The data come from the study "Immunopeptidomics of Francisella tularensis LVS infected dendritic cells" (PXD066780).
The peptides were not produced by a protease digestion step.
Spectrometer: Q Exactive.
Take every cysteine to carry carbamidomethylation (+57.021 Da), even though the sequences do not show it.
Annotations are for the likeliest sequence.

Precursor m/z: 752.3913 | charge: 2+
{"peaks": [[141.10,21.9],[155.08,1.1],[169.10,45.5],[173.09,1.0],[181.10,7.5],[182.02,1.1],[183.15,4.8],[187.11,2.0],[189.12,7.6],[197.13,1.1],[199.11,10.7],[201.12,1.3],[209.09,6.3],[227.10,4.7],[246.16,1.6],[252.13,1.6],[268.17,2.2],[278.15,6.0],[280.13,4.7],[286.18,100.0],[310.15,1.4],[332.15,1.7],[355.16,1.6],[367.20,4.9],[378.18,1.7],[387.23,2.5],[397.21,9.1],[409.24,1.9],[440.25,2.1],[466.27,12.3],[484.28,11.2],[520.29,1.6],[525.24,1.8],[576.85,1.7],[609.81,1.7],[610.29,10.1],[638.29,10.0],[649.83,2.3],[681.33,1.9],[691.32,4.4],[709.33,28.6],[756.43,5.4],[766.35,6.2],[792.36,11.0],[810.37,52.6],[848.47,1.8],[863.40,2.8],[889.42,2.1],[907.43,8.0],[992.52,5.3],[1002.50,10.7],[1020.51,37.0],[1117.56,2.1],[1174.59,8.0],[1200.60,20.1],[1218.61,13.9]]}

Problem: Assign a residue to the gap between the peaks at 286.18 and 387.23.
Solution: The interval measures 101.05 and matches threonine (T), residue mass 101.05.

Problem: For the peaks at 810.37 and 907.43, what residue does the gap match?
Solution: Difference 97.06, in line with proline (P) (residue mass 97.05).

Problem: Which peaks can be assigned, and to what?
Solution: 189.12 (y2) | 286.18 (y3) | 387.23 (y4) | 484.28 (y5) | 638.29 (b6) | 709.33 (b7) | 810.37 (b8) | 907.43 (b9) | 1020.51 (b10) | 1117.56 (b11) | 1218.61 (b12) | 609.81 (b12++) | 268.17 (y3-H2O) | 466.27 (y5-H2O) | 691.32 (b7-H2O) | 792.36 (b8-H2O) | 889.42 (b9-H2O) | 1002.50 (b10-H2O) | 1200.60 (b12-H2O) | 610.29 (a6) | 681.33 (a7) | 992.52 (a10) | 141.10 (int(PA-CO)) | 155.08 (int(AT-H2O)) | 169.10 (int(PA)) | 173.09 (int(AT)) | 181.10 (int(TP-H2O)) | 199.11 (int(TP)) | 201.12 (int(LS)) | 310.15 (int(HAT)) | 367.20 (int(PTPA)) | 409.24 (int(TPLP))

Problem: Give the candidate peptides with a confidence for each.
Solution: GDLSQHATPLPTPAV
Estimated confidence: very strong

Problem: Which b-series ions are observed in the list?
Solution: b6, b7, b8, b9, b10, b11 and b12.

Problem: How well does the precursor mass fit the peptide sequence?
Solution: Calculation gives m/z 752.3937, hence an error of -3.2 ppm.